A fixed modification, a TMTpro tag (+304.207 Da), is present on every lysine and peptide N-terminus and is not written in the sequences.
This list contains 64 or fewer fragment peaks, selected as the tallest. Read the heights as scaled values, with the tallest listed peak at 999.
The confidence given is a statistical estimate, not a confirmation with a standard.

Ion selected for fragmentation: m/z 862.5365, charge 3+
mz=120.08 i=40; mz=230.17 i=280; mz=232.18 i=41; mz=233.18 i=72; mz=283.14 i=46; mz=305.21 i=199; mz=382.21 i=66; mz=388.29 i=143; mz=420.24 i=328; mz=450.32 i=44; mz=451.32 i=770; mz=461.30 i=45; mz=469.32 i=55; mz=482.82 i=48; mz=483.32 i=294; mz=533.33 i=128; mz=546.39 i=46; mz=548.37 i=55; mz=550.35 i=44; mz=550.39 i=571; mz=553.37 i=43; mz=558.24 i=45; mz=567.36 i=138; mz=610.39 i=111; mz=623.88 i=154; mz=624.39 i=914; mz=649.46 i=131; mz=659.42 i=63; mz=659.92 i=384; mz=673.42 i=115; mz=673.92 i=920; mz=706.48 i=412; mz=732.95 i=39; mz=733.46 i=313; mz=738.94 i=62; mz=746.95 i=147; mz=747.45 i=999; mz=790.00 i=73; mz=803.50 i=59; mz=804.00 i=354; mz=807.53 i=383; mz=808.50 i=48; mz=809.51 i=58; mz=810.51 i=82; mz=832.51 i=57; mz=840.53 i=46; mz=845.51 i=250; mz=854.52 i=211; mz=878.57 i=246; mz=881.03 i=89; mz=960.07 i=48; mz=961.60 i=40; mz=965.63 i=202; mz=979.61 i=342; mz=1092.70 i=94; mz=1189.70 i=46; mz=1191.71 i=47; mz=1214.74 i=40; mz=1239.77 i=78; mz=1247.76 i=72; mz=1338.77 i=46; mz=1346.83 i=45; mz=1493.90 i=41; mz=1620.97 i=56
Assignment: DIKPANVFITATGVVK
How sure: almost certain
Chemical formula: C101[13C]21H204N22[15N]6O31
Precursor error: +4.0 ppm
Share of listed intensity explained: 75%
Backbone bonds with an ion: 14 of 15
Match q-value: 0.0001
Neutral mass: 2584.588 Da
Order taken from the database: P4-A5
Matched peaks: {"immonium F": 120.08, "int(PAN)": 283.14, "whole tag": 305.21, "int(PANV)": 382.21, "b1+": 420.24, "y1+": 451.32, "b3++": 483.32, "b2+": 533.33, "int(IK)": 546.39, "y2+": 550.39, "b5++": 567.36, "b6++": 624.39, "y3+": 649.46, "b7++": 673.92, "y4+": 706.48, "b8-NH3++": 738.94, "b8++": 747.45, "b9++": 804.00, "y5+": 807.53, "b10-H2O++": 845.51, "b10++": 854.52, "y6+": 878.57, "b11-H2O++": 881.03, "b13-H2O++": 960.07, "y7-H2O+": 961.60, "b3+": 965.63, "y7+": 979.61, "y8+": 1092.70, "y9+": 1239.77, "b6+": 1247.76, "b7+": 1346.83, "b8+": 1493.90, "y13+": 1620.97}

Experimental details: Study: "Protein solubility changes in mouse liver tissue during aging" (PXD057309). The specimen is from Mus musculus. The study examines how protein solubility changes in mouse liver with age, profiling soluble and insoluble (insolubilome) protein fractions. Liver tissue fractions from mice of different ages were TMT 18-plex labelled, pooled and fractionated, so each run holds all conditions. Sample conditions: run type: fraction series; material: liver; fraction: 15. Protease used: trypsin. Run on Orbitrap Exploris 480, fragmented with HCD.